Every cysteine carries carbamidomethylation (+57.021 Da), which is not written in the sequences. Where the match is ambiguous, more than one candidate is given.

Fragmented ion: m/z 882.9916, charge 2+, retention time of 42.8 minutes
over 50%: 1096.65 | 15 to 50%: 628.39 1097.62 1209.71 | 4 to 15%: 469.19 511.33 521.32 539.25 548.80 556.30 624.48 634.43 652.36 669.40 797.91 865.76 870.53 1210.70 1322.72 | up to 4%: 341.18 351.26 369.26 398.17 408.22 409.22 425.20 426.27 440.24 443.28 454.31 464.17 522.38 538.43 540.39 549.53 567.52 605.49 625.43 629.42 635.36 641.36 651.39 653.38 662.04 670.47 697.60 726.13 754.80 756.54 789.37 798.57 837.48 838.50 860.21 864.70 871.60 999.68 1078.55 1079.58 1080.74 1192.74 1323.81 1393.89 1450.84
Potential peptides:
* GISNALLPENKPWLGR	secure, 99%
Modifications: none
Chemical formula: C80H129N23O22
Precursor mass error: +0.2 ppm
Bond coverage: 8 of 15
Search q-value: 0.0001
Order not shown by the fragments: G1-I2, S3-N4, P8-E9, P12-R16
Labelled peaks: y5 = 628.39, y6 = 756.54, y7 = 870.53, y9 = 1096.65, y9++ = 548.80, y10 = 1209.71, y10++ = 605.49, y11 = 1322.72, y11++ = 662.04, y12 = 1393.89, y12++ = 697.60, y14++ = 797.91, b5 = 443.28, b6 = 556.30, b7 = 669.40, y9-NH3 = 1079.58, b5-H2O = 425.20, b5-NH3 = 426.27, b6-H2O = 538.43, b6-NH3 = 539.25, b7-H2O = 651.39, b7-NH3 = 652.36, a7 = 641.36, b6-NH3 M+1 = 540.39, y5 M+1 = 629.42, b7-NH3 M+1 = 653.38, b7 M+1 = 670.47, y7 M+1 = 871.60, y9-NH3 M+1 = 1080.74, y9 M+1 = 1097.62, y10 M+1 = 1210.70, y11 M+1 = 1323.81

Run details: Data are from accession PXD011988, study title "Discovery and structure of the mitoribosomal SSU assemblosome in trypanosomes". The sample was sourced from Trypanosoma brucei brucei TREU927. Recorded for this sample: strain: TREU927; material: affinity-purified mitoribosomal small subunit assembly intermediate. The proteins underwent trypsin digestion. MS instrument: LTQ Orbitrap Elite. Fragment masses are of low resolution, good to about 0.5 m/z.